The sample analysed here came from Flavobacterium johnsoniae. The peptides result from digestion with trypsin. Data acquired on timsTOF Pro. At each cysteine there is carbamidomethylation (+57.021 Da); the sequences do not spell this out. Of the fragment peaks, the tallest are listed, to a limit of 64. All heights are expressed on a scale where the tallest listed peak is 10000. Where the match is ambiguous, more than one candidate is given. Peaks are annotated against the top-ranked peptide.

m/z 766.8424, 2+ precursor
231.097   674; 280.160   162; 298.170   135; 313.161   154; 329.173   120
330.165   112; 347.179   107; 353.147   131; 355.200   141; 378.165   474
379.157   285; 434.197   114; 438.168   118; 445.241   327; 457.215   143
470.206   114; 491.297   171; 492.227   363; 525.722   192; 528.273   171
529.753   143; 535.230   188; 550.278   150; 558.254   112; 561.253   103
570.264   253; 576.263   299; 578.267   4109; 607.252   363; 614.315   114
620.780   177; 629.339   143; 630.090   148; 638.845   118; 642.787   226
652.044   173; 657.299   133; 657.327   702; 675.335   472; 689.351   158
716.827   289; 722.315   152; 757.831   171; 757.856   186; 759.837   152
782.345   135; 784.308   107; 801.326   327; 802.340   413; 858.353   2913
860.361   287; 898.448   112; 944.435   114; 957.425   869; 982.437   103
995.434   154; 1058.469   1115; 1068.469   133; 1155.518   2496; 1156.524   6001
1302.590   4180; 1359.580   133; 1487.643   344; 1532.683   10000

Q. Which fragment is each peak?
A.
y4	492.227
y5 +D	607.252
y7 +GH	801.326
y8 +G	858.353
y9 +V	957.425
y10 +T	1058.469
y11 +P	1155.518
y11²⁺	578.267
y12 +F	1302.590
b2 +TE	231.097
b3 +F	378.165
b5 +PT	576.263
b6 +V	675.335
y7-NH3	784.308
y9-H2O²⁺	470.206
y12-H2O²⁺	642.787
b4-H2O	457.215
b5-H2O	558.254
b6-H2O	657.327
p-H2O²⁺	757.831
p	1532.683
PTVG internal	355.200

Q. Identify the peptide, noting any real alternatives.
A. TEFPTVGGHDAMDR (prob. 0.99)

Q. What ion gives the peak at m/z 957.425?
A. m/z: 957.425 | Ion: y9 | Description: the last 9 residues (VGGHDAMDR), charge 1+

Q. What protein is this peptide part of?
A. Outer membrane protein beta-barrel domain-containing protein (BKM63_07515, A0A1J7CAI1), residues 43 to 56.

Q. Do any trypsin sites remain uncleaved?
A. Missed cleavages: none.